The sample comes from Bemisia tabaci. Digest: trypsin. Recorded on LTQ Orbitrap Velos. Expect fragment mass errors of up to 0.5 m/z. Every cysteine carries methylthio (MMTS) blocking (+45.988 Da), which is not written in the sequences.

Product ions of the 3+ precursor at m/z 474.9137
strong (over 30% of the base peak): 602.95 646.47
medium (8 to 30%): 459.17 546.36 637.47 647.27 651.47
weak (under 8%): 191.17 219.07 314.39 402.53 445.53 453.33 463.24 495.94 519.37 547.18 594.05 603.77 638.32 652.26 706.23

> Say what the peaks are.
- a2, 191.17
- b2, 219.07
- y8^2+, 495.94
- y9^2+, 546.36
- y10-H2O^2+, 594.05
- y10^2+, 602.95
- y11-H2O^2+, 637.47
- y11^2+, 646.47

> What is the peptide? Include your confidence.
MSLTTQLEDTKR
Estimated confidence: high

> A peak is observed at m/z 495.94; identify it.
You are looking at y8^2+ at m/z 495.94, which corresponds to the last 8 residues (TQLEDTKR), charge 2+.

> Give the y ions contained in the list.
y8, y9, y10 and y11.